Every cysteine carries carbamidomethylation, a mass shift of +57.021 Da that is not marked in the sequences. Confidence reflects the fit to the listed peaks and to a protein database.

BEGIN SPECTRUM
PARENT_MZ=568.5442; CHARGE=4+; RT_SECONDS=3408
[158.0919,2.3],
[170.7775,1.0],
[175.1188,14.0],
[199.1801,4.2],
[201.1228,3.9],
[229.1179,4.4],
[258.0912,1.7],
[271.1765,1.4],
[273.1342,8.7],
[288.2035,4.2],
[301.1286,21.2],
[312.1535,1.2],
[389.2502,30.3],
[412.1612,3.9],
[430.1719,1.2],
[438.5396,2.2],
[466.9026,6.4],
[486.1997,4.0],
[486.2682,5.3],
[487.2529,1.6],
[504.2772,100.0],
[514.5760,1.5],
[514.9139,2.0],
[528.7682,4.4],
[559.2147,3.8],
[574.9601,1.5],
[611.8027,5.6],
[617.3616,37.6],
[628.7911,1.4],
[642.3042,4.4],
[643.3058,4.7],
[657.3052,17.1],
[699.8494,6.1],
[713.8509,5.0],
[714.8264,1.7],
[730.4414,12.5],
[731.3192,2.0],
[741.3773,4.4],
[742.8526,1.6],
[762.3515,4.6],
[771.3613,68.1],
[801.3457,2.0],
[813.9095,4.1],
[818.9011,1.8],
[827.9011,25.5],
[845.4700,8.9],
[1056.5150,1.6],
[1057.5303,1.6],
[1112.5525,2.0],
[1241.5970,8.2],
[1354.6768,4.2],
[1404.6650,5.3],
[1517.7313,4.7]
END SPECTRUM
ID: HYEEK[GG]VRPCIDLIDTLR
Reliability: near certain, 99%
Elemental formula: C98H159N29O31S
Monoisotopic mass: 2270.1478 Da
Precursor mass error: -0.0 ppm
Matched intensity: 84%
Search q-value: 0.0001
Taxon: Mus musculus
Measured neutral mass: 2270.148 Da
Order not fixed by the main ion series: H1-Y2, V6-R7, P8-C9
Assignments: 158.0919 is y1-NH3; 175.1188 is y1; 201.1228 is ID-CO internal; 229.1179 is ID internal; 258.0912 is PC internal; 271.1765 is y2-NH3; 273.1342 is a2; 288.2035 is y2; 301.1286 is b2; 389.2502 is y3; 412.1612 is b3-H2O; 430.1719 is b3; 438.5396 is b9+++; 486.1997 is PCID internal; 486.2682 is y4-H2O; 487.2529 is y4-NH3; 504.2772 is y4; 514.5760 is b11+++; 514.9139 is b11+++ 13C; 528.7682 is b7++; 559.2147 is b4; 617.3616 is y5; 657.3052 is b9++; 713.8509 is b10++; 730.4414 is y6; 762.3515 is b11-H2O++; 771.3613 is b11++; 801.3457 is b5; 818.9011 is b12-H2O++; 827.9011 is b12++; 845.4700 is y7; 1056.5150 is b7

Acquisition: Material from Mus musculus was analysed. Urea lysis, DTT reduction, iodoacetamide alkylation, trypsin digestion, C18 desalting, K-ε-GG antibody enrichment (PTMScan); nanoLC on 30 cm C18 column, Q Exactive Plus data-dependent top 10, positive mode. Sample details: material: macrophages; treatment: lipopolysaccharide; extract: K-ε-GG ubiquitin remnant peptide enrichment. The proteins underwent trypsin digestion. MS/MS fragmentation: HCD.